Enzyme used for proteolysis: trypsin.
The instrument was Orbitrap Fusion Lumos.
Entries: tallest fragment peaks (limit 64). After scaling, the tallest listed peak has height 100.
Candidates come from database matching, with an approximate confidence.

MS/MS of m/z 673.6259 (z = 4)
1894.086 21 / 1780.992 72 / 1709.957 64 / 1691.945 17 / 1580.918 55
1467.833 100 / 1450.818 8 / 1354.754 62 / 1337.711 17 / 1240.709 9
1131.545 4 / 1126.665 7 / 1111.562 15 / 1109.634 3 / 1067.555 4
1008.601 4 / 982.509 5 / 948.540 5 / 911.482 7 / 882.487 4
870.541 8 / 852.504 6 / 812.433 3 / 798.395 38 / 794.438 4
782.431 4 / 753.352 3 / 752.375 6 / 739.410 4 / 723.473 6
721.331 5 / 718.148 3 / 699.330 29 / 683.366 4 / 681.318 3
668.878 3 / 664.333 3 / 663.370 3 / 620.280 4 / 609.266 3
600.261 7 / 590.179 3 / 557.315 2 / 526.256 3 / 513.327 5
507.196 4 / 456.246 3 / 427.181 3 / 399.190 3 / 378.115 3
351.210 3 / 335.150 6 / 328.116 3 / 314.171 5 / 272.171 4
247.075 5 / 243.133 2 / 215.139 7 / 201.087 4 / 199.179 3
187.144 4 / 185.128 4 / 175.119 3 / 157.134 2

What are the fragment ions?
175.119: y1
272.171: y2
1126.665: y10
1240.709: y11
1354.754: y12
1467.833: y13
1580.918: y14
1709.957: y15
1780.992: y16
1894.086: y17
600.261: b6
699.330: b7
798.395: b8
911.482: b9
456.246: b9^2
982.509: b10
1111.562: b11
1337.711: b13
739.410: y6-NH3
852.504: y7-NH3
1008.601: y9-NH3
1109.634: y10-NH3
668.878: y12-H2O^2
1450.818: y13-NH3
1691.945: y15-H2O
882.487: y16-NH3^2
681.318: b7-H2O
157.134: internal-LA-CO
185.128: internal-LA
187.144: internal-LT-CO
201.087: internal-AE
215.139: internal-LT
243.133: internal-EI
314.171: internal-DVV
427.181: internal-PDDV

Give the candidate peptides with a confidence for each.
SGKPDDVVLAEIINNTGVLTLNRPR
Confidence in the match: 0.99